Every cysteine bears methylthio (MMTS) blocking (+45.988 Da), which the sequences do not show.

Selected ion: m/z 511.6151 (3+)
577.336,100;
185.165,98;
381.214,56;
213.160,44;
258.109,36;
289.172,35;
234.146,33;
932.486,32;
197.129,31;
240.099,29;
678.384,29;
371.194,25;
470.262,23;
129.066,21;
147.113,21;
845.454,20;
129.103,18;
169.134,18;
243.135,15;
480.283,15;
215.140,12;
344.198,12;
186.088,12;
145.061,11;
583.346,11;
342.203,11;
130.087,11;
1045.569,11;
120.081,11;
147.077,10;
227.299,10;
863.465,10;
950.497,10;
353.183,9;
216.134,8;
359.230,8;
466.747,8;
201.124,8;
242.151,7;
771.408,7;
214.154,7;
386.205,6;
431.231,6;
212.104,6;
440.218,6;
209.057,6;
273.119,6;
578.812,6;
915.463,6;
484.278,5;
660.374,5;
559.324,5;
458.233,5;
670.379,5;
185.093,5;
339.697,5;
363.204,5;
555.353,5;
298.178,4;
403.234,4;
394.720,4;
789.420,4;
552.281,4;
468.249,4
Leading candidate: VLEQLSGQTPVFSK [99%]
Molecular formula: C69H113N17O22
Calculated mass: 1531.8246 Da
Explained intensity: 89%
Bonds covered: 11 of 13
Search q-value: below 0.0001
Precursor neutral mass: 1531.823 Da
Residues whose order the peaks leave open: V1-L2, G7-Q8
Identified fragments:
147.113	y1 +K
234.146	y2 +S
381.214	y3 +F
480.283	y4 +V
577.336	y5 +P
289.172	y5²⁺
678.384	y6 +T
339.697	y6²⁺
863.465	y8 +GQ
950.497	y9 +S
213.160	b2 +VL
342.203	b3 +E
470.262	b4 +Q
583.346	b5 +L
670.379	b6 +S
129.103	y1-H2O
130.087	y1-NH3
216.134	y2-H2O
363.204	y3-H2O
559.324	y5-H2O
660.374	y6-H2O
789.420	y7-NH3
394.720	y7-H2O²⁺
845.454	y8-H2O
932.486	y9-H2O
466.747	y9-H2O²⁺
1045.569	y10-H2O
185.165	a2
555.353	a5
145.061	int SG
169.134	int PV-CO
186.088	int GQ
197.129	int PV
201.124	int LS
214.154	int QL-CO
215.140	int LE-CO
240.099	int EQ-H2O
242.151	int QL
243.135	int LE
258.109	int EQ
273.119	int SGQ
298.178	int TPV
344.198	int PVF
353.183	int LEQ-H2O
371.194	int LEQ
386.205	int QLSG
431.231	int PVFS
484.278	int LEQL
120.081	imm. F

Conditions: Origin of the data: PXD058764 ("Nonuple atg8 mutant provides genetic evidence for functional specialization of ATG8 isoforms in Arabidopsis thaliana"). Sample from Arabidopsis thaliana. Recorded for this sample: strain: Col-0; material: seedlings, 7-day-old; extract: streptavidin pull-down of biotinylated proteins, on-bead trypsin digest. Protein cleavage by trypsin. Setup: Orbitrap Exploris 480, HCD.